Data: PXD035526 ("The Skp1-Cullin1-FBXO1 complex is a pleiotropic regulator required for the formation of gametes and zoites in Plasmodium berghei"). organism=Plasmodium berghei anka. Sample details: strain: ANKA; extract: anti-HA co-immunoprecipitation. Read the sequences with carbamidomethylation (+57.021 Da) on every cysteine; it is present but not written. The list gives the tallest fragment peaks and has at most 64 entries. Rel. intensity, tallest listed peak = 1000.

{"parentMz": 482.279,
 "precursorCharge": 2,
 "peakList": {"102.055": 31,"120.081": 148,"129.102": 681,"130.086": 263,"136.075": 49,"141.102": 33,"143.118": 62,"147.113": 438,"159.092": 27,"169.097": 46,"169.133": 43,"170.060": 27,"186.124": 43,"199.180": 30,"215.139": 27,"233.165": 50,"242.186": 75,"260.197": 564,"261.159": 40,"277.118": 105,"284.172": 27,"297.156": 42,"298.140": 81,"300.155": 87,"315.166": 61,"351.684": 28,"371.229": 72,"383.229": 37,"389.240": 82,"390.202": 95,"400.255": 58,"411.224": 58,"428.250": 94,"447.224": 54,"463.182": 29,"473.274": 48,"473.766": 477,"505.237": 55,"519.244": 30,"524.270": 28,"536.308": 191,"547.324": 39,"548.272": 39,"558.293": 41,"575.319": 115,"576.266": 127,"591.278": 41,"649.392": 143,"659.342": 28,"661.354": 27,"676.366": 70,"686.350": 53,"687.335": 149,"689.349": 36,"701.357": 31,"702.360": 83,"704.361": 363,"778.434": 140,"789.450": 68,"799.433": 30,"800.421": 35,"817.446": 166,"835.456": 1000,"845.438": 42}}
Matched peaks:
- 147.113: y(1)
- 260.197: y(2)
- 389.240: y(3)
- 536.308: y(4)
- 649.392: y(5)
- 835.456: y(7)
- 315.166: b(3)
- 428.250: b(4)
- 575.319: b(5)
- 704.361: b(6)
- 817.446: b(7)
- 129.102: y(1)-H2O
- 130.086: y(1)-NH3
- 242.186: y(2)-H2O
- 371.229: y(3)-H2O
- 297.156: b(3)-H2O
- 298.140: b(3)-NH3
- 411.224: b(4)-NH3
- 558.293: b(5)-NH3
- 686.350: b(6)-H2O
- 687.335: b(6)-NH3
- 799.433: b(7)-H2O
- 800.421: b(7)-NH3
- 400.255: a(4)
- 547.324: a(5)
- 676.366: a(6)
- 789.450: a(7)
- 473.274: prec-H2O²⁺
- 473.766: prec-NH3²⁺
- 233.165: internal LF-CO
- 261.159: internal LF
- 277.118: internal FQ(deam)
- 300.155: internal AN(deam)L
- 390.202: internal LFQ(deam)
- 447.224: internal AN(deam)LF
- 505.237: internal N(deam)LFQ(deam)
- 120.081: imm. F
First choice: KAN(deam)LFQ(deam)LK - almost certain, 99%
Molecular formula: C45H74N10O13
Explained intensity: 84%
Measured neutral mass: 962.543 Da
Stretches of unproven order: A2-N3